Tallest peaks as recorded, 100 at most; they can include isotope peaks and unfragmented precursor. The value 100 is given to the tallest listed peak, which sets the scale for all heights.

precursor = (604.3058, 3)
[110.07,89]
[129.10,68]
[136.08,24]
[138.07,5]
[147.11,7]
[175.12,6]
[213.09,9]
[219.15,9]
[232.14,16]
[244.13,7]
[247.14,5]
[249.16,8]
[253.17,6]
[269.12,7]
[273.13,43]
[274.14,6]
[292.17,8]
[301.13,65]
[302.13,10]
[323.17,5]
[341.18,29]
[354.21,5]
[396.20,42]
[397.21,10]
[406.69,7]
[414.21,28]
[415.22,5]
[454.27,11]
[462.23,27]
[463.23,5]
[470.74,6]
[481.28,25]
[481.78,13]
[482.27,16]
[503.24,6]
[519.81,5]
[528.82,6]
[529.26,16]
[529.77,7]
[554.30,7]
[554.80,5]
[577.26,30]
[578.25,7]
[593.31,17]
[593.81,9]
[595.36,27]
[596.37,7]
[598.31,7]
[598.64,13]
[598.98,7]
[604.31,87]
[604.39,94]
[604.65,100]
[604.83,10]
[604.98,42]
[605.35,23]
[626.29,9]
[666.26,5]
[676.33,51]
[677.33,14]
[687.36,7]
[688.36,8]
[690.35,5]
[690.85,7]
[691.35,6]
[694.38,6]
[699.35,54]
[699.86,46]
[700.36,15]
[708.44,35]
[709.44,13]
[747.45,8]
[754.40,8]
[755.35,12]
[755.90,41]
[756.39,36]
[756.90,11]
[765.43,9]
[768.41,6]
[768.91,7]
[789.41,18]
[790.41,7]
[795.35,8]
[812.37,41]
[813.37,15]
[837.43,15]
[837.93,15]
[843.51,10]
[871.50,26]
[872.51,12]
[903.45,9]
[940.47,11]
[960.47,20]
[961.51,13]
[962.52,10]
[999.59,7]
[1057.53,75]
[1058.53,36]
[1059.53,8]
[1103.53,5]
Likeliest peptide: HYLPDKPGNIVDTEGR (0.99)
Modifications: none
Precursor mass error: -3.0 ppm
Cleavages seen: 13 of 15
From protein: tRNA-specific 2-thiouridylase MnmA (mnmA, B2UPK4)
Residues: 208-223
Neutral mass: 1809.896 Da
Order not shown by the fragments: P4-D5, T13-E14
Interpreted peaks:
175.12  y1
232.14  y2
462.23  y4
577.26  y5
676.33  y6
789.41  y7
903.45  y8
960.47  y9
1057.53  y10
593.31  y11^2+
699.35  y13^2+
755.90  y14^2+
837.43  y15^2+
301.13  b2
414.21  b3
626.29  b5
690.35  y13-H2O^2+
690.85  y13-NH3^2+
396.20  b3-H2O
503.24  b9-NH3^2+
273.13  a2
604.31  prec^3+
213.09  internal PD
244.13  internal DK
269.12  internal PGN
341.18  internal PDK
454.27  internal LPDK
481.28  internal PGNIV
110.07  imm(H)
136.08  imm(Y)
274.14  a2 isotope
302.13  b2 isotope
397.21  b3-H2O isotope
415.22  b3 isotope
463.23  y4 isotope
593.81  y11^2+ isotope
677.33  y6 isotope
691.35  y13-NH3^2+ isotope
699.86  y13^2+ isotope
700.36  y13^2+ 2nd isotope
756.39  y14^2+ isotope
756.90  y14^2+ 2nd isotope
790.41  y7 isotope
837.93  y15^2+ isotope
1058.53  y10 isotope
1059.53  y10 2nd isotope
Another precursor seems to contribute: LRPDLIYKGPMNHEK, charge 3, m/z 604.33; its peaks: y1 147.11, b4 482.27, b5 595.36, b6 708.44, y6 755.35, y7 812.37, b7 871.50, y8 940.47, b8 999.59, y9 1103.53

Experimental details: Taxonomy: Akkermansia muciniphila ATCC BAA-835. The study examines how the gut bacterium Akkermansia muciniphila MucT adapts at the proteome level to dietary proanthocyanidins, with attention to iron acquisition and xenosiderophore uptake. Cultures were grown in basal medium with cranberry PACs, grape skin PACs, urolithin A or a vehicle control, in triplicate, and harvested after 12 and 21 hours. The protease used was trypsin. MS2 spectra: HCD, acquired on Orbitrap Exploris 480.